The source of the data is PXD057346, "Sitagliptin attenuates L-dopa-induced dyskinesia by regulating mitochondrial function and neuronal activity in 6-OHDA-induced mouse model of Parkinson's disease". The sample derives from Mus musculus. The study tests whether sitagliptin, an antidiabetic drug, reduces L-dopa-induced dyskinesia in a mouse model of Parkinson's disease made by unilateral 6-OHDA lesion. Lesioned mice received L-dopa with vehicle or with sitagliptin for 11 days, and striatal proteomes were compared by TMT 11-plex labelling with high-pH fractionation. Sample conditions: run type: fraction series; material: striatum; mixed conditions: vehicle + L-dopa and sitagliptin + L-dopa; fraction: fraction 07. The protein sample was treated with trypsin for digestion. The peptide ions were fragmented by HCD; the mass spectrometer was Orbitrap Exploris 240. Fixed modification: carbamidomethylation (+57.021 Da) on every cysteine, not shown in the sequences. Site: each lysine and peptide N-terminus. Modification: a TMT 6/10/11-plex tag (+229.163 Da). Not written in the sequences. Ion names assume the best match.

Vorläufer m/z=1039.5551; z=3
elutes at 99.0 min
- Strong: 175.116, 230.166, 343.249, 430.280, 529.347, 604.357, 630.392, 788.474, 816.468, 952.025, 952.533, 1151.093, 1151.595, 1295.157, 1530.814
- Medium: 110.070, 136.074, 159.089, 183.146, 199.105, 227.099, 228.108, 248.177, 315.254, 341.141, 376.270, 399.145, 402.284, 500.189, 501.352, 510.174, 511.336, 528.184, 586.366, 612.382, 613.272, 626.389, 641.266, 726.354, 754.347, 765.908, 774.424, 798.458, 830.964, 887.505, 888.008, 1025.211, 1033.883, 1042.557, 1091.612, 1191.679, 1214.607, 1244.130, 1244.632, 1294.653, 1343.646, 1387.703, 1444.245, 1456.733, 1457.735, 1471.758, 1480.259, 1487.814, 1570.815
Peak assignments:
m/z 175.116: y1
m/z 626.389: y6
m/z 952.533: y10
m/z 604.357: y12++
m/z 774.424: y15++
m/z 830.964: y16++
m/z 887.505: y17++
m/z 952.025: y18++
m/z 1151.093: y22++
m/z 1244.130: y23++
m/z 1294.653: y24++
m/z 1387.703: y26++
m/z 343.249: b1
m/z 430.280: b2
m/z 529.347: b3
m/z 630.392: b4
m/z 816.468: b5
m/z 1042.557: b7
m/z 1214.607: b9
m/z 1343.646: b10
m/z 1456.733: b11
m/z 1471.758: b26++
m/z 1091.612: y11-NH3
m/z 1530.814: y15-NH3
m/z 765.908: y15-NH3++
m/z 511.336: b3-H2O
m/z 612.382: b4-H2O
m/z 798.458: b5-H2O
m/z 315.254: a1
m/z 402.284: a2
m/z 501.352: a3
m/z 788.474: a5
m/z 1033.883: precursor-NH3+++
m/z 199.105: int(TP)
m/z 227.099: int(PE)
m/z 341.141: int(PNE)
m/z 399.145: int(PEGD)
m/z 528.184: int(PEGDE)
m/z 641.266: int(PEGDEL)
m/z 159.089: imm(W)
m/z 230.166: tag ion
m/z 888.008: y17++ M+1
m/z 1151.595: y22++ M+1
m/z 1244.632: y23++ M+1
m/z 1295.157: y24++ M+1
m/z 1457.735: b11 M+1
Call: LSVTWPEGDELLPNEVRPAGTPIGALR
P(correct): 98%
Next best: -
Elemental formula: C137[13C]4H227N36[15N]O42; Calculated monoisotopic mass: 3115.6869 Da; Error: -13.9 ppm; Explained intensity: 87%; Species: Mus musculus